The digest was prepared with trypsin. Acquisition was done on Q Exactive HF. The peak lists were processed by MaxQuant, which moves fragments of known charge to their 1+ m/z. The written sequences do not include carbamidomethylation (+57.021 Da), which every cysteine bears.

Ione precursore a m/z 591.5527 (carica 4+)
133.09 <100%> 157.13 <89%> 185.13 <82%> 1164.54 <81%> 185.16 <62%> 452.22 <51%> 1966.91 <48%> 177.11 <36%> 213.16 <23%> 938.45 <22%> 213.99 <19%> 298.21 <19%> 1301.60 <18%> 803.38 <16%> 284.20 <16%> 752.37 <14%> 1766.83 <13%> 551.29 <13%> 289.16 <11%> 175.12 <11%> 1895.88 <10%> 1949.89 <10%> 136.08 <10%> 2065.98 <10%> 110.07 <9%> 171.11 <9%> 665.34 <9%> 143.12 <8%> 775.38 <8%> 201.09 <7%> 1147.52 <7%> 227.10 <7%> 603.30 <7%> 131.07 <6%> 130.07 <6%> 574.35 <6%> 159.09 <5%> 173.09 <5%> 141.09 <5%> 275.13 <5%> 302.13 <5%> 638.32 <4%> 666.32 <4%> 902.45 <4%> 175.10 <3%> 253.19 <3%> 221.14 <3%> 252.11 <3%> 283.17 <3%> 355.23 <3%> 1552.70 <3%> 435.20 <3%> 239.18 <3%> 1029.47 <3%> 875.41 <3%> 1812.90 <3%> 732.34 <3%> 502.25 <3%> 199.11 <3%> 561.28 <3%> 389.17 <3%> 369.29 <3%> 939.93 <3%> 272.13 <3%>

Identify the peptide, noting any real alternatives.
- LALVAETLNHHPEWSNVYNR	firm

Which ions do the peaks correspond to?
* 110.07 = imm H
* 136.08 = imm Y
* 143.12 = internal-VA-CO
* 157.13 = a2
* 159.09 = imm W
* 171.11 = internal-VA
* 173.09 = internal-AE-CO
* 175.12 = y1
* 185.13 = b2
* 185.16 = internal-LV-CO
* 199.11 = internal-PE-CO
* 201.09 = internal-AE
* 213.16 = internal-LV
* 227.10 = internal-PE
* 252.11 = internal-NH
* 272.13 = y2-NH3
* 275.13 = internal-HH
* 284.20 = internal-ALV
* 289.16 = y2
* 298.21 = b3
* 302.13 = internal-AET
* 355.23 = internal-ALVA
* 389.17 = internal-NHH
* 435.20 = y3-NH3
* 452.22 = y3
* 502.25 = internal-LNHH
* 551.29 = y4
* 665.34 = y5
* 752.37 = y6
* 875.41 = y14-NH3^2
* 938.45 = y7
* 939.93 = y15-NH3^2
* 1147.52 = y9-NH3
* 1164.54 = y9
* 1301.60 = y10
* 1552.70 = y12
* 1766.83 = y14
* 1812.90 = b16
* 1895.88 = y15
* 1949.89 = y16-NH3
* 1966.91 = y16
* 2065.98 = y17

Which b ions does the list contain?
b2, b3 and b16.

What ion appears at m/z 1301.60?
The ion y10 gives the peak at m/z 1301.60; it corresponds to the last 10 residues (HPEWSNVYNR), charge 1+.

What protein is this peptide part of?
Putative pterin-4-alpha-carbinolamine dehydratase (ssl2296, P73790), residues 48 to 67.